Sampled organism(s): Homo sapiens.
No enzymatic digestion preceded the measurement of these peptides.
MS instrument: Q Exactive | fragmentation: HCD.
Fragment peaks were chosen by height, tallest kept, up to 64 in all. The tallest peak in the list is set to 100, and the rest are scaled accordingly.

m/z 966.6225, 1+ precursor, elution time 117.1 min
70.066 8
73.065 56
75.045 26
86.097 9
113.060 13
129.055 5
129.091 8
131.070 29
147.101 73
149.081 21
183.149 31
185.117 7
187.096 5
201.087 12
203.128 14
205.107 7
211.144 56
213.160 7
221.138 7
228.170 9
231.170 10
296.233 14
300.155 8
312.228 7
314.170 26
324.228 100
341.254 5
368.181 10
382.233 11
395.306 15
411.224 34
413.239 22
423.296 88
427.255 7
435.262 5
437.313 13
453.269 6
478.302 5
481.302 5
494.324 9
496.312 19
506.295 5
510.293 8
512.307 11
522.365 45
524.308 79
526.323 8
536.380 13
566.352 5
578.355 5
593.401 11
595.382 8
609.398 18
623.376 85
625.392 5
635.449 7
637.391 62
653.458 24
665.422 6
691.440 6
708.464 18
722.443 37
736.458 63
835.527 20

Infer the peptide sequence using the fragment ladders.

Neutral precursor mass: 965.615 Da, from m/z 966.6225 at charge 1+.

b series (read from the N-terminus; start 1.007, a proton):
b2 201.087: +200.080 = tentatively A + E, or C + P, order unknown
b3 314.170: +113.083 = L/I
b4 411.224: +97.054 = P
b5 524.308: +113.084 = L/I
b6 637.391: +113.083 = L/I
b7 736.458: +99.067 = V
b8 835.527: +99.069 = V
(MH+ - H2O) less the final b ion: 113.08 = L/I

Sequence with mass gaps: [gap 200.080]LPLLVVL. Read L as L or I.

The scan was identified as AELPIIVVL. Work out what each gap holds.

200.080 Da is AE, whose residues add up to 200.080.
Its calculated mass is 965.616 Da, and the precursor gives 965.615.

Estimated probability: 99%
Marked peaks:
- y2, 231.170
- y6, 653.458
- b2, 201.087
- b3, 314.170
- b4, 411.224
- b5, 524.308
- b6, 637.391
- b7, 736.458
- b8, 835.527
- y2-H2O, 213.160
- y3-H2O, 312.228
- b5-H2O, 506.295
- a5, 496.312
- a6, 609.398
- a7, 708.464
- int. LPI, 324.228
- int. PIIV, 423.296
- int. LPII, 437.313
- int. ELPI, 453.269
- int. PIIVV, 522.365
- imm. P, 70.066
- imm. L/I, 86.097